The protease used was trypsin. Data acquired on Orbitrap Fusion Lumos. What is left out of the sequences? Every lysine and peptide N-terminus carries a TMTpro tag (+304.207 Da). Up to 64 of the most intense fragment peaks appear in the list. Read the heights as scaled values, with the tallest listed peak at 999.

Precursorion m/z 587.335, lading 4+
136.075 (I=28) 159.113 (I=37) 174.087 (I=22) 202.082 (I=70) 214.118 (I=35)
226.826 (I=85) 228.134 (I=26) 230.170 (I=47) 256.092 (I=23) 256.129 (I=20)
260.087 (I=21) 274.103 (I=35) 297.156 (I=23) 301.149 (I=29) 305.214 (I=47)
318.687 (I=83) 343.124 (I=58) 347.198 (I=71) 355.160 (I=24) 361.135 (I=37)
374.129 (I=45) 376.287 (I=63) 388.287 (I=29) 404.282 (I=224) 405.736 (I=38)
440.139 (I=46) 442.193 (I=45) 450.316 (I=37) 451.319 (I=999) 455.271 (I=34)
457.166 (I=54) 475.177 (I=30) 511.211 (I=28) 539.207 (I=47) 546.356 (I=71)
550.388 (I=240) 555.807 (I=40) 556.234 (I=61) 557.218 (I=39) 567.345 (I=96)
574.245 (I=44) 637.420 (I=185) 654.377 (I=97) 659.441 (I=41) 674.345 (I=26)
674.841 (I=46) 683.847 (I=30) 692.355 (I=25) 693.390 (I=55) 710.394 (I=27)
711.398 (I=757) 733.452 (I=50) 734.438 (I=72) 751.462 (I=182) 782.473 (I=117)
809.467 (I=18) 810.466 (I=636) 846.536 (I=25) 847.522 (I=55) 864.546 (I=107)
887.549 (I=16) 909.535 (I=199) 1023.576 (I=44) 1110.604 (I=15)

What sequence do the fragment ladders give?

For the precursor at m/z 587.335 in charge state 4+, the neutral mass is 2345.311 Da.

For the y series, read from the C-terminus and start from water plus a proton (19.018):
y1 451.319: +432.301 = K(+304.21)
y2 550.388: +99.069 = V
y3 637.420: +87.032 = S
y4 751.462: +114.042 = N
y5 864.546: +113.084 = L/I
End of the y ladder to MH+: 1481.77 = an open gap

Here is the b series, read from the N-terminus and starting from a proton (1.007):
b1 404.282: +403.275 = V with the terminal +304.21
b2 567.345: +163.063 = Y
b3 654.377: +87.032 = S
b4 711.398: +57.021 = G
b5 810.466: +99.068 = V
b6 909.535: +99.069 = V
b7 1023.576: +114.041 = N
b8 1110.604: +87.028 = S

The complement of y 864.546 lies 372.18 from b 1110.604: a gap consistent with W + W

From these steps alone: VYSGVVNS<gap 372.18>LNSVK. Any L could be I.

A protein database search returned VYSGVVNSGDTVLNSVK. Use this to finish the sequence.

GDTV accounts for the 372.18 gap (calc. 372.164).
The peptide's calculated mass is 2345.309 Da.

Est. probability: 99%
Assigned peaks: 136.075: immonium Y | 174.087: internal NS-CO | 202.082: internal NS | 214.118: internal VN | 228.134: internal LN | 256.092: internal GDT-H2O | 260.087: internal SGD | 274.103: internal GDT | 301.149: internal VNS | 305.214: intact tag | 361.135: internal SGDT | 374.129: internal NSGD | 376.287: a1 | 404.282: b1 | 451.319: y1 | 550.388: y2 | 567.345: b2 | 637.420: y3 | 654.377: b3 | 693.390: b4-H2O | 710.394: y11-H2O++ | 711.398: b4 | 733.452: y4-H2O | 734.438: y4-NH3 | 751.462: y4 | 782.473: a5 | 810.466: b5 | 846.536: y5-H2O | 847.522: y5-NH3 | 864.546: y5 | 909.535: b6 | 1023.576: b7 | 1110.604: b8